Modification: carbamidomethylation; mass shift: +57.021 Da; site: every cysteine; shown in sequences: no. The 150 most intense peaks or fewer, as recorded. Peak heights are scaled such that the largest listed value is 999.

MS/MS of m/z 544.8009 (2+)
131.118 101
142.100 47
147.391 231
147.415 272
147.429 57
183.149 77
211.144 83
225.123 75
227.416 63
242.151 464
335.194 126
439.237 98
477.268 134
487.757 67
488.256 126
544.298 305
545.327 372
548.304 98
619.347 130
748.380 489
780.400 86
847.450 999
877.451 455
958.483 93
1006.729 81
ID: LQVEAAAASTK
Reliability: 0.99
Elemental formula: C46H81N13O17
Share of listed intensity explained: 53%
Bonds covered: 7 of 10
Protein: glucuronosyl-galactosyl-proteoglycan 4-alpha-N-acetylglucosaminyltransferase (LOC113493550, A0A7E5VGF1)
Location: 98-108
Protein's organism: Trichoplusia ni
Measured neutral mass: 1087.587 Da
Residues whose order the peaks leave open: S9-K11
Ions assigned:
225.123: b2-NH3
242.151: b2
335.194: y3
477.268: y5
488.256: y10++
548.304: y6
619.347: y7
748.380: y8
847.450: y9
958.483: y10-NH3

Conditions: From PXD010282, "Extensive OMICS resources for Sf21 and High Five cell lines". The study covers Spodoptera frugiperda and Trichoplusia ni. Digested with trypsin. Where isotope peaks gave a fragment's charge, it was converted to its singly charged m/z.